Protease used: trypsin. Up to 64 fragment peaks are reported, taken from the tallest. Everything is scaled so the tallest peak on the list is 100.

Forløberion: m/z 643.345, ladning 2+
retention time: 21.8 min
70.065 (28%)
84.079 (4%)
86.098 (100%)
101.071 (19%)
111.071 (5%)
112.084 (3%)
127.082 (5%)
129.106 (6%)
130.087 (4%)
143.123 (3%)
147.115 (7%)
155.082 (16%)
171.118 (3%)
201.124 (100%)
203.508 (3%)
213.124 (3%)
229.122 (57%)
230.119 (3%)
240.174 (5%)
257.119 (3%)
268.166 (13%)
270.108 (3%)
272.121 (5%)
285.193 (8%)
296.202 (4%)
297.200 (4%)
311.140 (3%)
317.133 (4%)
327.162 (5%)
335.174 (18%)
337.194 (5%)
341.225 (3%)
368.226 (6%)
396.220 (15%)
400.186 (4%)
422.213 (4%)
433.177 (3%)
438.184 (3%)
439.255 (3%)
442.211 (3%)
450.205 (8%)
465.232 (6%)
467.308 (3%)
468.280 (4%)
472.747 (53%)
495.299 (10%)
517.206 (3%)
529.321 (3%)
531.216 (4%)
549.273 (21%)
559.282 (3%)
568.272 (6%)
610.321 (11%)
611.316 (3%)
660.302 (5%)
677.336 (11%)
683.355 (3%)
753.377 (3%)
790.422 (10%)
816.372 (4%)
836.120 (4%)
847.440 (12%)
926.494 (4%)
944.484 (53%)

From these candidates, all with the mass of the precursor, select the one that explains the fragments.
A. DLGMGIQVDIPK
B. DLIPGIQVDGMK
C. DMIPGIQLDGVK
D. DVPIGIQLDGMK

Chosen: B (DLIPGIQVDGMK).

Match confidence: confident, 99%
Annotation:
y1	147.115
y3	335.174
y4	450.205
y5	549.273
y6	677.336
y7	790.422
y8	847.440
y9	944.484
y9 2+	472.747
b2	229.122
b4	439.255
y1-H2O	129.106
y1-NH3	130.087
y4-NH3	433.177
y6-NH3	660.302
y9-H2O	926.494
a2	201.124
PG internal	155.082
IPG internal	268.166
VDG internal	272.121
IQV internal	341.225
QVDG internal	400.186
PGIQV internal	495.299
PGIQVD internal	610.321
imm. P	70.065
imm. K-NH3	84.079
imm. L/I	86.098
imm. Q	101.071
PGIQVD internal isotope	611.316